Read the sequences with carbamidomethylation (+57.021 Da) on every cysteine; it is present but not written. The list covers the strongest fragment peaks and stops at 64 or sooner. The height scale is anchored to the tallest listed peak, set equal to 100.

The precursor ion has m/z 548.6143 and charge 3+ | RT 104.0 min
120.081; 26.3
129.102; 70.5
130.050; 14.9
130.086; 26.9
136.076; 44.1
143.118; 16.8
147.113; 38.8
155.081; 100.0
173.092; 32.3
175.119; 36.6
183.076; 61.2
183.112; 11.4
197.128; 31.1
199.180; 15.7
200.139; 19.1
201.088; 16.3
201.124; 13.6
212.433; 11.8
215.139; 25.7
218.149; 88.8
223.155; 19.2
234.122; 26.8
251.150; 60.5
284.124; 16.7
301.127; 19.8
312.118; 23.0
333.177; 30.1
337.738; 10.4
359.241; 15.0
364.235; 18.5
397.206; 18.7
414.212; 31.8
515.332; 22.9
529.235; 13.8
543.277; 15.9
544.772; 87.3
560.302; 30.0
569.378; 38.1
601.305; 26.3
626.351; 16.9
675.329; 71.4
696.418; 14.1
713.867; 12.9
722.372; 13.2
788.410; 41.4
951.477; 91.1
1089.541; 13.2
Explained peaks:
ion	m/z
y1 +K	147.113
y2 +A	218.149
y3 +D	333.177
y5 +NL	560.302
y6 +D	675.329
y7 +I	788.410
y8 +Y	951.477
y9^2 +H	544.772
y10^2 +L	601.305
y12^2 +EI	722.372
b2 +EA	201.088
y1-18	129.102
y1-17	130.086
y2-18	200.139
y2-17	201.124
y5-17	543.277
y12-17^2	713.867
b2-18	183.076
b3-18	312.118
a2	173.092
internal LH-28	223.155
internal LH	251.150
internal HY	301.127
internal ILH	364.235
internal LHY	414.212
internal HYID	529.235
immonium Y	136.076
Interpretation: EAEILHYIDNLDAK - confident
Mods: none | Calculated monoisotopic mass: 1642.8203 Da | Precursor mass error: +0.5 ppm | Explained intensity: 68% | Protein's organism: Bacillus atrophaeus | Order not fixed by the main ion series: E1-A2, E3-I4, N10-L11

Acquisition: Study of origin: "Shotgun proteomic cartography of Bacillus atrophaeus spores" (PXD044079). Biological source: Bacillus atrophaeus ATCC 9372. Recorded for this sample: strain: ATCC 9372; material: spores; extract: SDS-PAGE single band, trypsin digest. Digestion: trypsin. The instrument used was Q Exactive HF.